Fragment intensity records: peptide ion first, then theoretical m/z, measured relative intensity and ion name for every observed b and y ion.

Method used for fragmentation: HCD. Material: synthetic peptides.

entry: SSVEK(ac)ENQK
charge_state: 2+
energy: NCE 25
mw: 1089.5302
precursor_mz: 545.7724
mz_values: [147.113,175.071,274.140,275.171,389.214,403.182,409.206,458.740,502.256,518.257,573.288,688.362,702.330,817.405,916.473,944.432]
intensity_values: [120,250,60,50,240,170,160,970,130,380,60,510,60,1000,350,40]
ion: ["y1","b2","b3","y2","y3","b4","y6++","y7++","y8++","y4","b5","y5","b6","y6","y7","b8"]

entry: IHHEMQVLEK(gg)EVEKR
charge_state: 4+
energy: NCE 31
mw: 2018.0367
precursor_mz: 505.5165
mz_values: [173.089,175.119,251.150,259.130,266.166,303.214,324.650,382.216,388.209,388.679,415.238,432.257,438.213,451.756,494.755,516.278,517.252,531.325,559.277,572.820,590.305,622.354,635.992,648.292,660.367,686.383,751.903,776.351,816.425,875.419,884.954,902.505,1031.548,1144.632]
intensity_values: [20,100,90,70,20,180,90,30,100,430,30,140,140,180,20,400,200,130,20,1000,150,590,280,170,190,130,40,210,50,100,20,100,80,30]
ion: ["b4+++","y1","b2","b4++","y4++","y2","b5++","y8+++","b3","b6++","y9+++","y3","b7++","y6++","b8++","y7++","b4","y4","b9++","y8++","y13+++","y9++","y14+++","b5","y5","y10++","y11++","b6","y12++","b7","y13++","y6","y7","y8"]

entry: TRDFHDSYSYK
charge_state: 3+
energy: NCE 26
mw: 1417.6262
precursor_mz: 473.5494
mz_values: [147.113,310.176,329.159,373.183,386.672,397.208,430.188,450.198,511.720,520.251,523.733,555.236,560.271,636.768,647.304,762.330]
intensity_values: [310,70,380,800,840,140,330,190,190,350,1000,480,70,70,390,750]
ion: ["y1","y2","b5++","b3","b6++","y3","b7++","y7++","b8++","b4","y8++","b9++","y4","b10++","y5","y6"]

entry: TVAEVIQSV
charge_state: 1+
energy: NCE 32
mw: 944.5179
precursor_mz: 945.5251
mz_values: [118.086,201.123,205.118,272.160,333.177,401.203,446.261,500.271,613.356,741.414,828.446]
intensity_values: [40,290,10,300,110,1000,40,540,100,10,10]
ion: ["y1","b2","y2","b3","y3","b4","y4","b5","b6","b7","b8"]

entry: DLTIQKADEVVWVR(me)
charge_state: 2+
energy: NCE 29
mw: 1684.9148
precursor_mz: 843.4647
mz_values: [189.135,229.118,330.166,443.250,474.282,507.759,558.314,571.309,573.351,622.343,678.885,729.409,770.441,785.951,801.462,916.489,987.526,1014.510,1115.621,1243.679,1356.763]
intensity_values: [180,170,420,80,150,40,210,70,150,240,280,310,160,200,160,450,1000,160,720,710,60]
ion: ["y1","b2","b3","b4","y3","b9++","y9++","b5","y4","y10++","y11++","y12++","b7","y13++","y6","y7","y8","b9","y9","y10","y11"]

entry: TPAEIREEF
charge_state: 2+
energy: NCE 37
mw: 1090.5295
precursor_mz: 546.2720
mz_values: [166.086,199.108,270.145,399.211,463.733,495.748,580.273,668.373,693.357,797.415,822.399,893.436,990.489]
intensity_values: [190,100,50,10,20,230,70,10,380,50,470,1000,190]
ion: ["y1","b2","b3","b7++","b8++","y8++","y4","b6","y5","b7","y6","y7","y8"]

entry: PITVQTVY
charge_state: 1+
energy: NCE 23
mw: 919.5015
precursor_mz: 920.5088
mz_values: [211.144,312.192,382.197,411.260,510.256,539.319,609.324,640.366,710.372,739.435]
intensity_values: [40,140,20,220,170,520,40,450,30,1000]
ion: ["b2","b3","y3","b4","y4","b5","y5","b6","y6","b7"]

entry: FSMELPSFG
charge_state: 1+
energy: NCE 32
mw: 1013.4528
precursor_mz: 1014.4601
mz_values: [223.108,235.108,310.140,366.148,407.193,495.191,520.277,608.275,705.328,939.428]
intensity_values: [250,180,160,80,1000,260,130,40,10,10]
ion: ["y2","b2","y3","b3","y4","b4","y5","b5","b6","b8"]

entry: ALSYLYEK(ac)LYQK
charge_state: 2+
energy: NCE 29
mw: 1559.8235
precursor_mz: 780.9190
mz_values: [147.113,185.128,272.160,275.171,435.224,438.235,507.269,548.308,551.319,563.811,711.371,721.424,850.467,1010.519,1013.530,1126.614,1289.678,1376.710]
intensity_values: [100,270,200,90,150,290,50,80,160,30,30,230,380,30,1000,460,150,290]
ion: ["y1","b2","b3","y2","b4","y3","y7++","b5","y4","y8++","b6","y5","y6","b8","y7","y8","y9","y10"]